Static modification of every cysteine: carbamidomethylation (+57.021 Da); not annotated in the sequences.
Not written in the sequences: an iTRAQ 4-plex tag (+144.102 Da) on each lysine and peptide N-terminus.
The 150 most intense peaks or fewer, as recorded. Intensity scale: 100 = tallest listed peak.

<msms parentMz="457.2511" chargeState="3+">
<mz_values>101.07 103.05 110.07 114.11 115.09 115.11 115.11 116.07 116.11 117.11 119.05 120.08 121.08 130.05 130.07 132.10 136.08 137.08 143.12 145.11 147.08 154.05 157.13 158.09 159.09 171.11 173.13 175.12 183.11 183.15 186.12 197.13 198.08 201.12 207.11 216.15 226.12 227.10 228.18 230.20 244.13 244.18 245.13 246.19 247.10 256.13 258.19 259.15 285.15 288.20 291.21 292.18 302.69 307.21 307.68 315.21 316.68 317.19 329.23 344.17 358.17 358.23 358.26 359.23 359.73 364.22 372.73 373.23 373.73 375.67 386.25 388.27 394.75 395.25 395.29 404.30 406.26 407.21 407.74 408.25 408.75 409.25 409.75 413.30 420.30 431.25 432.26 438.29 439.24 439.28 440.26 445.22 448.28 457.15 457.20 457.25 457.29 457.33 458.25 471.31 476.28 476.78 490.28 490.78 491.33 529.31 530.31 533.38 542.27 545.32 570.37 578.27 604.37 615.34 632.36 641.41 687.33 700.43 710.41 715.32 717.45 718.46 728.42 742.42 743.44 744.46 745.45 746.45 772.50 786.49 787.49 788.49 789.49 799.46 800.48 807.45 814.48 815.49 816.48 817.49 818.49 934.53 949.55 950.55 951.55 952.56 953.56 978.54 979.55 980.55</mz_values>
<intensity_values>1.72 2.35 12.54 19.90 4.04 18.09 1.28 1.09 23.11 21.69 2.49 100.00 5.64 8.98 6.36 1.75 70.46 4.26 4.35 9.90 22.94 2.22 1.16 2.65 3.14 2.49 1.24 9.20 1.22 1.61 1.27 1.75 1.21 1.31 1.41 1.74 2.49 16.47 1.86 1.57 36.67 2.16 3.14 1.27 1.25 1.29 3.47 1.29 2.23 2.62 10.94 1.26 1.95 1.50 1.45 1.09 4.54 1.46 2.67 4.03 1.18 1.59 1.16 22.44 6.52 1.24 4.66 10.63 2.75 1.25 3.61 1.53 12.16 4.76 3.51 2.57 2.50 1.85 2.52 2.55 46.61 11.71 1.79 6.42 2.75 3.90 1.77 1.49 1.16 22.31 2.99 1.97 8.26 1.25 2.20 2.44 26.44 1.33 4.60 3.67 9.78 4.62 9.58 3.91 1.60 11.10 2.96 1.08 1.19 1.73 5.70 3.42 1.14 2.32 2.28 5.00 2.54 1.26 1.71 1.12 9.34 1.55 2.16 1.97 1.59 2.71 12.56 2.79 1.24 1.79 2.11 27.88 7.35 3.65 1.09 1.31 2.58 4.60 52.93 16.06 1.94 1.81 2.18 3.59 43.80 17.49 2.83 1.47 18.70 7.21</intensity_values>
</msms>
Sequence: FRPSIAYFPQ [near certain, 99%]
Elemental formula: C64[13C]3H96N15[15N]O15 | Monoisotopic mass: 1368.7312 Da | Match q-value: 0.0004 | Source protein: Isochorismatase domain-containing protein 2A (Isoc2a, P85094) | Protein positions: 27-36 | Organism: Mus musculus | Specificity: one end was not made by the enzyme | Order taken from the database: P3-S4
Peak annotations: 147.08 y1, 244.13 y2, 292.18 b1, 448.28 b2, 632.36 b4, 316.68 b4(2+), 745.45 b5, 373.23 b5(2+), 816.48 b6, 408.75 b6(2+), 979.55 b7, 490.28 b7(2+), 130.05 y1-NH3, 226.12 y2-H2O, 227.10 y2-NH3, 431.25 b2-NH3, 615.34 b4-NH3, 307.68 b4-H2O(2+), 728.42 b5-NH3, 364.22 b5-H2O(2+), 799.46 b6-NH3, 604.37 a4, 717.45 a5, 788.49 a6, 951.55 a7, 457.25 precursor(3+), 173.13 int(SI-CO), 183.11 int(SI-H2O), 201.12 int(SI), 101.07 imm Q, 120.08 imm F, 136.08 imm Y, 145.11 tag ion, 114.11 reporter ion, 115.11 reporter ion, 115.11 reporter ion, 116.11 reporter ion, 117.11 reporter ion, 121.08 imm F M+1, 137.08 imm Y M+1, 245.13 y2 M+1, 317.19 b4(2+) M+1, 373.73 b5(2+) M+1, 409.25 b6(2+) M+1, 409.75 b6(2+) M+2, 432.26 b2-NH3 M+1, 490.78 b7(2+) M+1, 718.46 a5 M+1, 746.45 b5 M+1, 789.49 a6 M+1, 817.49 b6 M+1, 818.49 b6 M+2, 952.56 a7 M+1, 953.56 a7 M+2, 980.55 b7 M+1

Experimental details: The sample was taken from Mus musculus. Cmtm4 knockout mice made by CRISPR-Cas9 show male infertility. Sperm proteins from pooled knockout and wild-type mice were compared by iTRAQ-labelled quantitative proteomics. Sample details: material: sperm; itraq mix: Cmtm4 knockout and wild type. Digestion protease: trypsin. Data acquired on Q Exactive.